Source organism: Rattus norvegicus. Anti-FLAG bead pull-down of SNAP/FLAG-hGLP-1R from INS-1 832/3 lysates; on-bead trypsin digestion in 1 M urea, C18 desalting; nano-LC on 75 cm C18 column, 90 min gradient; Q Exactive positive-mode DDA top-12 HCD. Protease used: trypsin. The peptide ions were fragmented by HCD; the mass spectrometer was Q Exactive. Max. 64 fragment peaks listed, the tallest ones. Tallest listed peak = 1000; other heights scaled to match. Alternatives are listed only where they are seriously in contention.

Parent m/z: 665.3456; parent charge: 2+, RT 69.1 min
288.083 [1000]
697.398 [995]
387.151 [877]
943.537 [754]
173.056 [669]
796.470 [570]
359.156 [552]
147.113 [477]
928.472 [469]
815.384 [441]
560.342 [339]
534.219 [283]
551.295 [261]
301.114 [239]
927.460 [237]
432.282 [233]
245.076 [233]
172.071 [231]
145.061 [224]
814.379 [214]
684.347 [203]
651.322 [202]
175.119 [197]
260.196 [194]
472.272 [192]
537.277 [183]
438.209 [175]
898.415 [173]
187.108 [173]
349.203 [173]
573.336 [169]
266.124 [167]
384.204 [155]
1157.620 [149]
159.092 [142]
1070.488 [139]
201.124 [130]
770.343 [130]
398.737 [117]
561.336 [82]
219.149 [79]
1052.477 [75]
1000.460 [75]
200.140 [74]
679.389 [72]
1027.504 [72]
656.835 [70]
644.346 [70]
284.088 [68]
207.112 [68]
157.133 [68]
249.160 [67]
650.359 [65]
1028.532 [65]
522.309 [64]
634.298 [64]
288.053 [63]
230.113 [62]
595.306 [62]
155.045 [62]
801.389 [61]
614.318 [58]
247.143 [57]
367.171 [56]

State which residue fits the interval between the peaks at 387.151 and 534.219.
The separation is 147.068, consistent with phenylalanine (F) at residue mass 147.068.

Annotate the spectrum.
ion	m/z
y1 +K	147.113
y2 +I	260.196
y4 +TA	432.282
y5 +Q	560.342
y6 +H	697.398
y6^2+	349.203
y7 +V	796.470
y7^2+	398.737
y8 +F	943.537
y8^2+	472.272
b1 +(+43.01)-E	173.056
b2 +D	288.083
b3 +V	387.151
b4 +F	534.219
b6 +VH	770.343
b9 +QTA	1070.488
y6-18	679.389
b9-18	1052.477
a1	145.061
a3	359.156
p-17^2+	656.835
VF-28 internal	219.149
QT internal	230.113
VF internal	247.143
HQ internal	266.124
HQT internal	367.171
FVH internal	384.204
HQTA internal	438.209

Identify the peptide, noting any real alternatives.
{"(+43.01)-EDVFVHQTAIK": "very likely, 90%"}

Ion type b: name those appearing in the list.
b1, b2, b3, b4, b6 and b9.

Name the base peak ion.
m/z 288.083 is b2: the first 2 residues (ED), charge 1+.